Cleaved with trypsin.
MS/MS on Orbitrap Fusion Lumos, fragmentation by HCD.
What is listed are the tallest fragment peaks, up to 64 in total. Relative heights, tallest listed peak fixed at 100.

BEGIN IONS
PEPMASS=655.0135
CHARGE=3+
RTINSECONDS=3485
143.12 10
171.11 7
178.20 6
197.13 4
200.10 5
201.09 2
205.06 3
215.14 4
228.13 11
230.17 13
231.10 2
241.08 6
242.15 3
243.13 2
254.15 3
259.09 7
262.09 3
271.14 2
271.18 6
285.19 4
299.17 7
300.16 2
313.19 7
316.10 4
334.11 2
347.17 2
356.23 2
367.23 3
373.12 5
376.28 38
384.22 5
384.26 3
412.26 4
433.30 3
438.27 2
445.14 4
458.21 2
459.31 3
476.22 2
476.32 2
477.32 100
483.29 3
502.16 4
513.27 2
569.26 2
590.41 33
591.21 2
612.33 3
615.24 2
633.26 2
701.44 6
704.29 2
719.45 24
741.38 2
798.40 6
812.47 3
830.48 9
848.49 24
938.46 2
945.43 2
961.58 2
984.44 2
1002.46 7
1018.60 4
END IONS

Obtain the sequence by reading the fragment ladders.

A neutral mass of 1962.019 Da follows from the precursor at m/z 655.0135 with charge 3+.

y ions, from the C-terminus, starting at water plus a proton (19.018):
y1 376.28: +357.26 = K(+229.16)
y2 477.32: +101.04 = T
y3 590.41: +113.09 = L/I
y4 719.45: +129.04 = E
y5 848.49: +129.04 = E
y6 961.58: +113.09 = L/I
y7 1018.60: +57.02 = G
Beyond the last y ion, up to the whole peptide (MH+): 944.43 = a stretch that the mass alone does not identify

Reading from the N-terminal end, the b series starts at a proton (1.007):
b2 171.11: +170.10 = a gap, perhaps A + V, or G + L/I
b3 228.13: +57.02 = G
b4 299.17: +71.04 = A
b5 412.26: +113.09 = L/I
b6 483.29: +71.03 = A
b7 612.33: +129.04 = E
b8 741.38: +129.05 = E
b9 798.40: +57.02 = G
b10 945.43: +147.03 = M(+15.99)
b11 1002.46: +57.03 = G

Result: [gap 170.10]GALAEEGM[Oxidation]GLEELTK[TMT6plex], incomplete where a mass is shown. L is written for L/I.

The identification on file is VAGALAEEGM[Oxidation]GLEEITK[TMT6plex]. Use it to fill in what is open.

VA weighs 170.106, for the gap of 170.10.
Calculated mass 1962.018 Da; observed 1962.019 Da.

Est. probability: 99%
Fragment assignments:
143.12  a2
171.11  b2
197.13  int IT-H2O
200.10  int AGA
201.09  int AE
205.06  int GM[Oxidation]
215.14  int IT
228.13  b3
230.17  intact tag
231.10  int EE-CO
241.08  int EE-H2O
242.15  int GAL
243.13  int LE
259.09  int EE
262.09  int GM[Oxidation]G
271.18  a4
299.17  b4
300.16  int GLE
313.19  int AGAL
316.10  int EGM[Oxidation]-H2O
334.11  int EGM[Oxidation]
376.28  y1
384.26  a5
412.26  b5
459.31  y2-H2O
477.32  y2
483.29  b6
590.41  y3
612.33  b7
701.44  y4-H2O
719.45  y4
741.38  b8
798.40  b9
830.48  y5-H2O
848.49  y5
938.46  b11-CH4SO
945.43  b10
961.58  y6
984.44  b11-H2O
1002.46  b11
1018.60  y7